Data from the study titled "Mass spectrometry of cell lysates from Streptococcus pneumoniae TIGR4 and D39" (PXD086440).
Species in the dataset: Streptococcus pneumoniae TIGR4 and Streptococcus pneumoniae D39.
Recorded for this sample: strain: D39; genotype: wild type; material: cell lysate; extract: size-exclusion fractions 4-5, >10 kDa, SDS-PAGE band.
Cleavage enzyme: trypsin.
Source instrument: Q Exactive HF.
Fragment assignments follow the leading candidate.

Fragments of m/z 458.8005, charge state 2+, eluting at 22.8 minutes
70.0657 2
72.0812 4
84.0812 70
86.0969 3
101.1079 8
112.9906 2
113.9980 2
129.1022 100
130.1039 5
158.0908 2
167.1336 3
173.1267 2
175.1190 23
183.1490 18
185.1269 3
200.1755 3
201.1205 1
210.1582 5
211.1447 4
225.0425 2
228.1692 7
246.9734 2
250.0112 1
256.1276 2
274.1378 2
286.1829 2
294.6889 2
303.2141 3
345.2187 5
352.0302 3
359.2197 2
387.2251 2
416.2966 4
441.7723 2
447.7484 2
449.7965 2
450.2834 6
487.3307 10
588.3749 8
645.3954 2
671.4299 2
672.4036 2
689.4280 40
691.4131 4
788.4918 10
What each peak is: y1 +R at 175.1190, y2 +K at 303.2141, y3 +I at 416.2966, y4 +A at 487.3307, y5 +T at 588.3749, y6 +T at 689.4280, y6++ at 345.2187, y7 +V at 788.4918, b2 +KV at 228.1692, y1-NH3 at 158.0908, y2-NH3 at 286.1829, y6-H2O at 671.4299, y6-NH3 at 672.4036, b2-H2O at 210.1582, b2-NH3 at 211.1447, a1 at 101.1079, a2 at 200.1755, precursor-H2O++ at 449.7965, precursor-NH3++ at 450.2834, int. TTA-H2O at 256.1276, int. TTA at 274.1378, int. TTAI at 387.2251, imm. V at 72.0812, imm. K-NH3 at 84.0812, imm. L/I at 86.0969
Candidates:
- KVTTAIKR	0.99
Theoretical neutral mass: 915.5866 Da | Protein: Small ribosomal subunit protein bS18 (rpsR, Q04JL0) | Protein's organism: Streptococcus pneumoniae | Measured neutral mass: 915.586 Da | Residues the ladder does not order: none